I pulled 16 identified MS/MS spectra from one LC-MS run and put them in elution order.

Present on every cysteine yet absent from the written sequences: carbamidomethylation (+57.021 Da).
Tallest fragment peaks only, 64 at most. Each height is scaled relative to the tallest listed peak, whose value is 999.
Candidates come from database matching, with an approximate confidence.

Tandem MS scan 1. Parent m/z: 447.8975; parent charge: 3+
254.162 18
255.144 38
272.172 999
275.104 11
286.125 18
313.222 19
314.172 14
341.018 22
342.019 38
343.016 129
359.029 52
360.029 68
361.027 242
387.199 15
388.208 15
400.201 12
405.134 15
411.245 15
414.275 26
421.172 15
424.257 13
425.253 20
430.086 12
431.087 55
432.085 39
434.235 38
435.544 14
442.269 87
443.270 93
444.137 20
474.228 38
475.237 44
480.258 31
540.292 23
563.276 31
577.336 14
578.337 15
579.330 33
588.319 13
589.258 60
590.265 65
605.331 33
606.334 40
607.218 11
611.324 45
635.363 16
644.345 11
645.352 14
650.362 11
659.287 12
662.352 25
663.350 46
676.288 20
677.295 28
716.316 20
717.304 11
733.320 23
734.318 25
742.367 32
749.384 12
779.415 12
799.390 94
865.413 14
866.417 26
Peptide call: SGHVVVAEEGTTR (prob. 90%)
Chemical formula: C55H92N18O21 | Precursor mass error: +1.7 ppm | Bonds covered: 5 of 12 | Protein: 1-deoxy-D-xylulose-5-phosphate synthase (dxs, Q1D3G4)
Assigned peaks: 474.228 [b10-H2O++]; 434.235 [y4+]; 579.330 [b6+]; 563.276 [y5+]; 480.258 [b5+]; 779.415 [b8+]; 650.362 [b7+]
Probably co-isolated: KIAEYGSDSDPR [z=3] - 272.172 [y2+]; 313.222 [b3+]; 387.199 [y3+]; 442.269 [b4+]; 589.258 [y5+]; 605.331 [b5+]; 662.352 [b6+]; 676.288 [y6+]; 749.384 [b7+]

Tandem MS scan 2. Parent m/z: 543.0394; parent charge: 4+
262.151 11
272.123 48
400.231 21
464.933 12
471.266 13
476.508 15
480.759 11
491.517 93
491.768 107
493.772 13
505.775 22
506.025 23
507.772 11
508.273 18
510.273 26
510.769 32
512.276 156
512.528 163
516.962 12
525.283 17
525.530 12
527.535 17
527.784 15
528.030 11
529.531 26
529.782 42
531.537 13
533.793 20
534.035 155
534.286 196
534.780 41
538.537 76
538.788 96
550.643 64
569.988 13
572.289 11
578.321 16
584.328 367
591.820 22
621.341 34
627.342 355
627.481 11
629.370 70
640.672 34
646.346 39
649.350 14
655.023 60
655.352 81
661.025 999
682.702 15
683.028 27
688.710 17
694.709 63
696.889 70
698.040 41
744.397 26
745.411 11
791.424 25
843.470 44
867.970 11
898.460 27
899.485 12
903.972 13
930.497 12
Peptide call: STTETTRPLGARPATGTAPQR (prob. 99%)
Chemical formula: C89H153N31O32 | Precursor mass error: -0.6 ppm | Bonds covered: 11 of 20 | Protein: Response regulator (MXAN_6046, Q1CZJ2)
Assigned peaks: 661.025 [y19+++]; 584.328 [y17+++]; 627.342 [y18+++]; 538.788 [precursor-NH3++++]; 538.537 [precursor-H2O++++]; 696.889 [y14++]; 550.643 [y16+++]; 694.709 [y20+++]; 272.123 [b3-H2O+]; 591.820 [y12++]; 400.231 [y3+]; 527.784 [y10++]; 471.266 [y4+]; 464.933 [y14+++]; 516.962 [y15+++]

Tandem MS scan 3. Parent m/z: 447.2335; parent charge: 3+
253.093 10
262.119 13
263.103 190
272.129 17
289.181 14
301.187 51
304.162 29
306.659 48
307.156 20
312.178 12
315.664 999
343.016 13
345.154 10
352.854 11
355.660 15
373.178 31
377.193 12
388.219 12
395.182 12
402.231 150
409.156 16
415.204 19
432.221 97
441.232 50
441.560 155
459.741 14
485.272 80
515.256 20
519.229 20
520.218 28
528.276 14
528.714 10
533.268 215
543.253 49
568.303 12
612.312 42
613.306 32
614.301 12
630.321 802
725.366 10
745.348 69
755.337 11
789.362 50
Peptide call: QGVHDPEFVRR (prob. 90%)
Chemical formula: C58H90N20O17 | Precursor mass error: -0.5 ppm | Bonds covered: 4 of 10 | Protein: Myo-inositol-1-phosphate synthase (MXAN_0452, Q1DF51)
Assigned peaks: 441.560 [precursor-NH3+++]; 402.231 [y6++]; 441.232 [precursor-H2O+++]; 520.218 [b5-NH3+]; 519.229 [b5-H2O+]; 459.741 [y7++]; 289.181 [y4++]; 528.276 [y8++]
Probably co-isolated: NFM(+15.99)PSPGK [z=2] - 262.119 [b2+]; 301.187 [y3+]; 388.219 [y4+]; 409.156 [b3+]; 485.272 [y5+]

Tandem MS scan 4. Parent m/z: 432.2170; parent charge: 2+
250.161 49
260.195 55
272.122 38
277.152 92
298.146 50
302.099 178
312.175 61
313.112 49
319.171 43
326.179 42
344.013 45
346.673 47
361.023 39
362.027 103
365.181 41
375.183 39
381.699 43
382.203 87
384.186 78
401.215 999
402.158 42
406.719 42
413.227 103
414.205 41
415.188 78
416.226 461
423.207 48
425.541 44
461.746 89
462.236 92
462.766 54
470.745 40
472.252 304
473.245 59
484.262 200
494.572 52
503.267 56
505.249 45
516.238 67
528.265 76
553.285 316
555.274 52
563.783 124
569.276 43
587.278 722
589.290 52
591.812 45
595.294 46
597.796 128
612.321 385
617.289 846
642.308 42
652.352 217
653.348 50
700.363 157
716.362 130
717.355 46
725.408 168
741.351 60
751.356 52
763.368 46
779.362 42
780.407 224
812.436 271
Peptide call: YLDAPER (prob. 99%)
Chemical formula: C38H58N10O13 | Precursor mass error: +1.1 ppm | Bonds covered: 4 of 6 | Protein: Conserved domain protein (MXAN_2993, Q1D821)
Assigned peaks: 401.215 [y3+]; 587.278 [y5+]; 472.252 [y4+]; 700.363 [y6+]; 277.152 [b2+]; 384.186 [y3-NH3+]; 423.207 [precursor-H2O++]
Probably co-isolated: VGDEIQVHPSGR [z=3] - 272.122 [b3+]; 319.171 [y3+]; 416.226 [y4+]; 553.285 [y5+]; 642.308 [b6+]; 652.352 [y6+]; 780.407 [y7+]

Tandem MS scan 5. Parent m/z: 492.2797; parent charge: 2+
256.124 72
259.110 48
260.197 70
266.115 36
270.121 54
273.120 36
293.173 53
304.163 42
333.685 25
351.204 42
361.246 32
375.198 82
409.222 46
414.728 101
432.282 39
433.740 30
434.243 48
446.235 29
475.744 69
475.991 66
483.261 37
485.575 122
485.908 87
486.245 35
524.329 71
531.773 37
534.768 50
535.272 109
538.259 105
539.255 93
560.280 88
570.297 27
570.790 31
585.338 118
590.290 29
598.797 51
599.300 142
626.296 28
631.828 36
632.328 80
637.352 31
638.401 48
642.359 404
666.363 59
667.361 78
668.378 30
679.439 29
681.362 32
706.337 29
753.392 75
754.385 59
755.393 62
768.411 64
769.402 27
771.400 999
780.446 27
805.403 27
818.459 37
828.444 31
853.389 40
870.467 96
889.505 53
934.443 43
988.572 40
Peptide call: LVEGPLAER (prob. 99%)
Chemical formula: C43H74N12O14 | Precursor mass error: +0.1 ppm | Bonds covered: 6 of 8 | Protein: ClpA/B family protein (MXAN_4178, Q1D4S0)
Assigned peaks: 771.400 [y7+]; 642.359 [y6+]; 585.338 [y5+]; 870.467 [y8+]; 375.198 [y3+]; 753.392 [y7-H2O+]; 754.385 [y7-NH3+]; 293.173 [y5++]; 304.163 [y2+]

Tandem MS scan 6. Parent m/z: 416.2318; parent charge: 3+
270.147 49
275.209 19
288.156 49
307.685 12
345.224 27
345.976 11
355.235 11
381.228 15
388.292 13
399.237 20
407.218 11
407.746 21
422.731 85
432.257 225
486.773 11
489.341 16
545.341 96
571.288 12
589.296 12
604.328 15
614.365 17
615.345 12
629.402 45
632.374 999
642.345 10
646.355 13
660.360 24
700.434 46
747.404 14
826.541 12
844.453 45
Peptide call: FAALPTEVKDR (prob. 90%)
Chemical formula: C56H91N15O17 | Precursor mass error: +1.5 ppm | Bonds covered: 3 of 10 | Protein: Non-haem dioxygenase N-terminal domain-containing protein (MXAN_7307, Q1CW03)
Assigned peaks: 422.731 [y7++]; 844.453 [y7+]; 747.404 [y6+]; 646.355 [y5+]

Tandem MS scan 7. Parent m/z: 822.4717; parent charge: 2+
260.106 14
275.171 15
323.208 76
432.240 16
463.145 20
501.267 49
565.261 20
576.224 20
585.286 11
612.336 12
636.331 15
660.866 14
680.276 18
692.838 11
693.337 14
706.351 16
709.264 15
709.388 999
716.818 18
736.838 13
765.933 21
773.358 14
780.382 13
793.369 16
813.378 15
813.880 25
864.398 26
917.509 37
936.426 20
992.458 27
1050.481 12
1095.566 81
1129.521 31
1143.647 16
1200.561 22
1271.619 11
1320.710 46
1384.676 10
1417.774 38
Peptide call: ILPPKPESPALPEGAK (prob. 90%)
Chemical formula: C76H126N18O22 | Precursor mass error: -0.3 ppm | Bonds covered: 7 of 15 | Protein: Uncharacterized protein (MXAN_0810, Q1DE50)
Assigned peaks: 709.388 [y14++]; 1095.566 [y11+]; 323.208 [int PPK]; 501.267 [y5+]; 1320.710 [y13+]; 1417.774 [y14+]; 765.933 [y15++]; 636.331 [int PPKPES]; 275.171 [y3+]; 660.866 [y13++]; 612.336 [y12++]

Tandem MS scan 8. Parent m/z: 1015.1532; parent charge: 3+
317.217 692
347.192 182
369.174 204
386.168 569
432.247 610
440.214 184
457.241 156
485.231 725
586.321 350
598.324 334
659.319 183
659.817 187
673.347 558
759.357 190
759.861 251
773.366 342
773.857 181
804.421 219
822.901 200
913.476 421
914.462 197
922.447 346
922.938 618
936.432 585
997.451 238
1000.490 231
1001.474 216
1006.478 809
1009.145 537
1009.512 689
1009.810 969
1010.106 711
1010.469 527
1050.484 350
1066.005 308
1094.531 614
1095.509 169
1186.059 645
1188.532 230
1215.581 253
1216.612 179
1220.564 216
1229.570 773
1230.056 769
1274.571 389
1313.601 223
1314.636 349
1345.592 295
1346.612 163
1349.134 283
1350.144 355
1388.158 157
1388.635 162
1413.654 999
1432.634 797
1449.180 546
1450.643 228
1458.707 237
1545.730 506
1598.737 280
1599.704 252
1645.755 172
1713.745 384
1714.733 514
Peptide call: LRELATNDEAAAAAEAEERETESPAAEAK (prob. 90%)
Chemical formula: C124H203N37O52 | Precursor mass error: -0.0 ppm | Bonds covered: 11 of 28 | Protein: Uncharacterized protein (MXAN_5190, Q1D1Y0)
Assigned peaks: 1413.654 [b27++]; 1006.478 [b19++]; 1229.570 [b23++]; 1186.059 [b22++]; 673.347 [y7+]; 1449.180 [b28++]; 1009.145 [precursor-H2O+++]; 913.476 [b8+]; 586.321 [y6+]; 1066.005 [y21++]; 1349.134 [b26++]; 759.861 [y14++ iso1]; 1313.601 [b25++]; 1001.474 [y20++]; 1220.564 [b23-H2O++]; 369.174 [int PAAE]; 759.357 [y14++]; 659.817 [y12++ iso1]; 440.214 [int PAAEA]; 659.319 [y12++]; 347.192 [y3+]; 457.241 [b8++]

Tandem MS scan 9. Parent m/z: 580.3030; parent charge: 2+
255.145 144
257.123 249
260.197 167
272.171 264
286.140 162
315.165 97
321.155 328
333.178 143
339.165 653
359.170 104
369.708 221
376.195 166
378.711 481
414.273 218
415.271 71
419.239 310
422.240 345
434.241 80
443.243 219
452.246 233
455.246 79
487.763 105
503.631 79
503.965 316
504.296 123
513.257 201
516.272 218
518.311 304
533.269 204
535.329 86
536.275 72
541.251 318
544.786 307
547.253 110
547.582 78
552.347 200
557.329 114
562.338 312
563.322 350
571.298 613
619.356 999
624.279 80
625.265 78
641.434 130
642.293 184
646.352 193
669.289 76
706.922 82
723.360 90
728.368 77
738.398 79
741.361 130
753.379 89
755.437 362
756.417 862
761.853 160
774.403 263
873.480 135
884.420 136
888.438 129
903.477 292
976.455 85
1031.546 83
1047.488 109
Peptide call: AGGAFHTVFPR (prob. 99%)
Chemical formula: C54H78N16O13 | Precursor mass error: -1.7 ppm | Bonds covered: 9 of 10 | Protein: Hsp70 family protein (HNV28_31390, A0A4Y6CB48)
Assigned peaks: 619.356 [y5+]; 756.417 [y6+]; 571.298 [precursor-H2O++]; 378.711 [y6++]; 541.251 [b6+]; 419.239 [y3+]; 544.786 [y10++]; 518.311 [y4+]; 903.477 [y7+]; 272.171 [y2+]; 257.123 [b4+]; 452.246 [y7++]; 369.708 [y6-H2O++]; 443.243 [y7-H2O++]; 516.272 [y9++]; 513.257 [a6+]; 642.293 [b7+]; 255.145 [y2-NH3+]; 741.361 [b8+]; 888.438 [b9+]; 487.763 [y8++]; 723.360 [b8-H2O+]; 1031.546 [y9+]; 624.279 [b7-H2O+]; 738.398 [y6-H2O+]; 536.275 [y10-NH3++]

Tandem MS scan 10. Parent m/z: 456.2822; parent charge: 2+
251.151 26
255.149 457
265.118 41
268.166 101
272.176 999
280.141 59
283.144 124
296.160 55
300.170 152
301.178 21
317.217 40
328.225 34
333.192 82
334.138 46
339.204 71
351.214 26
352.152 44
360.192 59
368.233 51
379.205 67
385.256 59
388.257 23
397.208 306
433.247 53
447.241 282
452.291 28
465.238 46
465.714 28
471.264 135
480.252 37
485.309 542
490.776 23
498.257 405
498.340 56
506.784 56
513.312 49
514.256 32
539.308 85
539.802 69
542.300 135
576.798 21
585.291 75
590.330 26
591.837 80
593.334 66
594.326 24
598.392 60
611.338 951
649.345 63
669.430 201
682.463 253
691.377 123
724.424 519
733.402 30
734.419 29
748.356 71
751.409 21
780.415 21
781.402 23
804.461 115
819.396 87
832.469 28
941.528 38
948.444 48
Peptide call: ELALPAVAK (prob. 90%)
Chemical formula: C42H74N10O12 | Precursor mass error: +1.2 ppm | Bonds covered: 5 of 8 | Protein: Aromatic amino acid hydroxylase, biopterin-dependent (MXAN_5127, Q1D242)
Assigned peaks: 485.309 [y5+]; 669.430 [y7+]; 598.392 [y6+]; 296.160 [b3-H2O+]; 317.217 [y3+]; 388.257 [y4+]
Probably co-isolated: WIITYSK [z=2] - 300.170 [b2+]; 397.208 [y3+]; 498.257 [y4+]; 611.338 [y5+]; 724.424 [y6+]

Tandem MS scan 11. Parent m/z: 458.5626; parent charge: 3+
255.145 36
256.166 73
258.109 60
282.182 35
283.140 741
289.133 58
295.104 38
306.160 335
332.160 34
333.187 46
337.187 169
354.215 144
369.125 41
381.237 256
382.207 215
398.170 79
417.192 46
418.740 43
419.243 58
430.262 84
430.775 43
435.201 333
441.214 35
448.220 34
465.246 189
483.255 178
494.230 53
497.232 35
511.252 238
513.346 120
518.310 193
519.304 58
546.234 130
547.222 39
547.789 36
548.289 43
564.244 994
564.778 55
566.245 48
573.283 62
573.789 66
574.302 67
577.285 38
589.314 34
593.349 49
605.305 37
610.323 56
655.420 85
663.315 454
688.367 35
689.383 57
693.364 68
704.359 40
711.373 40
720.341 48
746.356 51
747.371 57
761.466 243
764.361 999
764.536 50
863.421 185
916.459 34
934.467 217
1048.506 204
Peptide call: DLPNAVTVEEMR (prob. 99%)
Chemical formula: C57H96N16O21S | Precursor mass error: +0.2 ppm | Bonds covered: 9 of 11 | Protein: Mutual gliding-motility protein MglA (mglA, Q1DB04)
Assigned peaks: 764.361 [y6+]; 564.244 [y4+]; 283.140 [int PNA]; 663.315 [y5+]; 306.160 [y2+]; 435.201 [y3+]; 511.252 [b5+]; 934.467 [y8+]; 382.207 [int PNAV]; 1048.506 [y9+]; 863.421 [y7+]; 483.255 [a5+]; 546.234 [y4-H2O+]; 693.364 [b7-H2O+]; 573.789 [y10++ iso1]; 573.283 [y10++]; 289.133 [y2-NH3+]; 610.323 [b6+]; 564.778 [y10-NH3++]; 494.230 [b5-NH3+]; 746.356 [y6-H2O+]; 417.192 [y3-H2O+]; 711.373 [b7+]; 547.222 [y4-NH3+]; 916.459 [y8-H2O+]; 332.160 [y5++]

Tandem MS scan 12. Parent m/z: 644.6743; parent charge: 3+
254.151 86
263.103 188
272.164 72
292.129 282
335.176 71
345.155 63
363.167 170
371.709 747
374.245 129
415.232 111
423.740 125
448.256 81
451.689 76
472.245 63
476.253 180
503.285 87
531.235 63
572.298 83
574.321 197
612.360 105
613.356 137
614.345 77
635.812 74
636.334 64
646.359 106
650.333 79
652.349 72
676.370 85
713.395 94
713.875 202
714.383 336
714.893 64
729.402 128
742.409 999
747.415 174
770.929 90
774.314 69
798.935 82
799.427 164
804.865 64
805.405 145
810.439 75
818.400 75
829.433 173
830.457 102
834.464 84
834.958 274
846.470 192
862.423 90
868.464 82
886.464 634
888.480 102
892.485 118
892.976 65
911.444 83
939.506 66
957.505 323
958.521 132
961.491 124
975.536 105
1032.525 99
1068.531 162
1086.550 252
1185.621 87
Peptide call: AYGALVTAVEAGSPAAEAGVK (prob. 99%)
Chemical formula: C85H138N22O29 | Precursor mass error: +0.6 ppm | Bonds covered: 13 of 20 | Protein: Peptidase, S1C (Protease Do) subfamily (MXAN_4433, Q1D419)
Assigned peaks: 742.409 [y8+]; 371.709 [y8++]; 886.464 [y10+]; 957.505 [y11+]; 292.129 [b3+]; 1086.550 [y12+]; 574.321 [y6+]; 846.470 [b9+]; 476.253 [b5+]; 747.415 [b8+]; 829.433 [y9+]; 363.167 [b4+]; 1068.531 [y12-H2O+]; 374.245 [y4+]; 729.402 [b8-H2O+]; 415.232 [y9++]; 975.536 [b10+]; 1185.621 [y13+]; 503.285 [y5+]; 254.151 [int VTA-H2O]; 676.370 [b7+]; 868.464 [y10-H2O+]; 448.256 [a5+]; 272.164 [int VTA]; 939.506 [y11-H2O+]; 345.155 [b4-H2O+]

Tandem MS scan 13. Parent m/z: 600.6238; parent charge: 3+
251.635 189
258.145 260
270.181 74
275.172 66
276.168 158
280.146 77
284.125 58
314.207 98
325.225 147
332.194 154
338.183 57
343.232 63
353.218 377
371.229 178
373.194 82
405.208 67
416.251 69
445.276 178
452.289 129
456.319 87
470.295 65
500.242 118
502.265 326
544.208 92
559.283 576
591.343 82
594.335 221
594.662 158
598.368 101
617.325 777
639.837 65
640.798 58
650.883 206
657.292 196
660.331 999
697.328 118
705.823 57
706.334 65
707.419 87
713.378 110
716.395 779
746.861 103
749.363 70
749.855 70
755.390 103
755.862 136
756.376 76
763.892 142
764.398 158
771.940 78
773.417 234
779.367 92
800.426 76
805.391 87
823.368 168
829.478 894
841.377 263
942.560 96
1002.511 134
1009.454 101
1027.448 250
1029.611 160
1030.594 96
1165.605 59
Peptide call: LPEGMEPSWLTGPETR (prob. 99%)
Chemical formula: C79H122N20O26S | Precursor mass error: -3.6 ppm | Bonds covered: 8 of 15 | Protein: Pentapeptide repeat protein (MXAN_5913, Q1CZX3)
Assigned peaks: 660.331 [y6+]; 559.283 [y5+]; 502.265 [y4+]; 841.377 [b8+]; 1027.448 [b9+]; 773.417 [y7+]; 657.292 [b6+]; 251.635 [y4++]; 823.368 [b8-H2O+]; 276.168 [y2+]; 1009.454 [b9-H2O+]; 544.208 [int PEGME]; 280.146 [y5++]; 405.208 [y3+]; 284.125 [int PEG]
Probably co-isolated: GLSILVGDIGAGK [z=2] - 258.145 [b3+]; 275.172 [y3+]; 332.194 [y4+]; 371.229 [b4+]; 445.276 [y5+]; 617.325 [y7+]; 716.395 [y8+]; 829.478 [y9+]; 942.560 [y10+]

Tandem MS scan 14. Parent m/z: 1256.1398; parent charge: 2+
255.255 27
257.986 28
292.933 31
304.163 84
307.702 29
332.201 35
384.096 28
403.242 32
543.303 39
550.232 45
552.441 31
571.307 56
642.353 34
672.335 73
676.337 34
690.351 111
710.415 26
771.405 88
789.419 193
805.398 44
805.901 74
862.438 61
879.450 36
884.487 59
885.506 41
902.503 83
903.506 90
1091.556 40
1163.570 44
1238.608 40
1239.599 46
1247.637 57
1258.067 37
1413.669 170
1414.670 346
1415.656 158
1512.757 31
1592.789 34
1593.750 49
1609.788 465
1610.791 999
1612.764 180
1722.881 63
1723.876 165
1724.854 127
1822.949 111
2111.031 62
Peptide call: FALAGTEVIPVPGNHMTLIMDER (prob. 90%)
Chemical formula: C111H179N29O33S2 | Precursor mass error: -0.4 ppm | Bonds covered: 9 of 22 | Protein: Non-ribosomal peptide synthetase (MXAN_4296, Q1D4F2)
Assigned peaks: 1609.788 [y14+]; 789.419 [b8+]; 1413.669 [y12+]; 690.351 [b7+]; 903.506 [b9+ iso1]; 771.405 [b8-H2O+]; 304.163 [y2+]; 902.503 [b9+]; 805.901 [y14++ iso1]; 672.335 [b7-H2O+]; 1722.881 [y15+]; 884.487 [b9-H2O+]; 1247.637 [precursor-NH3++]; 550.232 [y4+]; 805.398 [y14++]; 543.303 [b6-H2O+]; 332.201 [b3+]; 403.242 [b4+]; 1512.757 [y13+]

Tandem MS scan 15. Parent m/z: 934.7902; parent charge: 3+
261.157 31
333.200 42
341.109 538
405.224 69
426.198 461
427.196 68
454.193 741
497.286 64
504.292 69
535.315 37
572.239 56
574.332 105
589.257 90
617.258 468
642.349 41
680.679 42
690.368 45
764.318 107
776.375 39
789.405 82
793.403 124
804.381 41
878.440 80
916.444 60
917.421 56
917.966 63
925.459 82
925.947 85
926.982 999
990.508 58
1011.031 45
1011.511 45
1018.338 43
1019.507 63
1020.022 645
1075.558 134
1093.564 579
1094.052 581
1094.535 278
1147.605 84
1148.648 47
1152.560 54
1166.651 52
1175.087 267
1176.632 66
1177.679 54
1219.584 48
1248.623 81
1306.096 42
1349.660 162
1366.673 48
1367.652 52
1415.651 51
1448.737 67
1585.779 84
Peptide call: (-17.03)-QDNLYFWPAVHVTGATSDKDWGALK (prob. 99%)
Chemical formula: C130H184N32O38 | Precursor mass error: +1.4 ppm | Bonds covered: 11 of 24 | Protein: Uncharacterized protein (MXAN_5162, Q1D208)
Assigned peaks: 926.982 [y18++]; 454.193 [b4+]; 1020.022 [y19++]; 1093.564 [y20++]; 341.109 [b3+]; 617.258 [b5+]; 426.198 [a4+]; 1175.087 [y21++]; 1349.660 [y13+]; 793.403 [y15++]; 764.318 [b6+]; 574.332 [y5+]; 589.257 [a5+]; 1585.779 [y15+]; 1248.623 [y12+]; 405.224 [int PAVH]; 504.292 [int PAVHV]; 1448.737 [y14+]; 917.966 [y18-H2O++]; 1019.507 [y9+]; 1011.511 [y19-NH3++]

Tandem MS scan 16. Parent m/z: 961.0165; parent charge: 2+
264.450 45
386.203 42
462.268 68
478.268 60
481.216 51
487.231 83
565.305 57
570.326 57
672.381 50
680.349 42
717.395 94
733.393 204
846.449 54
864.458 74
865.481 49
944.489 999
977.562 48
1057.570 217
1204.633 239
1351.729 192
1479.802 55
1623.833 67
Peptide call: ALLGSQFFIPNPASLMSK (prob. 90%)
Chemical formula: C89H141N21O24S | Precursor mass error: +0.3 ppm | Bonds covered: 8 of 17 | Protein: Uncharacterized protein (MXAN_1783, Q1DBE2)
Assigned peaks: 944.489 [y9+]; 1204.633 [y11+]; 1057.570 [y10+]; 733.393 [y7+]; 1351.729 [y12+]; 717.395 [b7+]; 864.458 [b8+]; 1623.833 [y15+]; 478.268 [y4+]; 565.305 [y5+]; 570.326 [b6+]; 846.449 [b8-H2O+]; 977.562 [b9+]; 386.203 [int LGSQ]

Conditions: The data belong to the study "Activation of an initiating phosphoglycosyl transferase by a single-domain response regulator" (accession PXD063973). The sample is from Myxococcus xanthus DK 1622. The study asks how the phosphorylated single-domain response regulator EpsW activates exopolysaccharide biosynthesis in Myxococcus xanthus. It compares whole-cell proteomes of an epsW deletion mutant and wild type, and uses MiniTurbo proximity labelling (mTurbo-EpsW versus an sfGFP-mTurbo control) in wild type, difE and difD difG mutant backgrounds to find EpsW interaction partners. The protein sample was treated with trypsin for digestion. Spectra from Orbitrap Exploris 480, fragmentation method HCD.